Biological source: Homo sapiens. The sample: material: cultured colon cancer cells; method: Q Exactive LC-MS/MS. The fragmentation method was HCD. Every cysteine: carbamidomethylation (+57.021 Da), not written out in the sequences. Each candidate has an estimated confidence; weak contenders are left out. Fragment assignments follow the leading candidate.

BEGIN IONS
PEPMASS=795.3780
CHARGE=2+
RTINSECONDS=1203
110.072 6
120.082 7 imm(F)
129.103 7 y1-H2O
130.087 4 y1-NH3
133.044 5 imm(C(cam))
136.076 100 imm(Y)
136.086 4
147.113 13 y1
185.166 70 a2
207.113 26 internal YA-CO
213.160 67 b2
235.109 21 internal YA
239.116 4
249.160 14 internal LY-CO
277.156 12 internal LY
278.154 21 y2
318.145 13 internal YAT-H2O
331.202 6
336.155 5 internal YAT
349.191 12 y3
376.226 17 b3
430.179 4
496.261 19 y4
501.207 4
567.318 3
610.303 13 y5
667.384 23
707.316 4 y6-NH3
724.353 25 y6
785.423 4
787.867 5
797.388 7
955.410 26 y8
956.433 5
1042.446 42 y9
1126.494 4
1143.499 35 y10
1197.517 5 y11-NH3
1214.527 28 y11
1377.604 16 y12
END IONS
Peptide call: VLYATSCANNFAMK
Certainty: 99%
Mods: only the fixed ones
Chemical formula: C69H108N18O21S2
Intensity explained: 89%
Backbone bonds with an ion: 11 of 13
From protein: DNA polymerase epsilon subunit 3 (POLE3, Q9NRF9)
Organism: Homo sapiens
Order taken from the database: V1-L2, C7-A8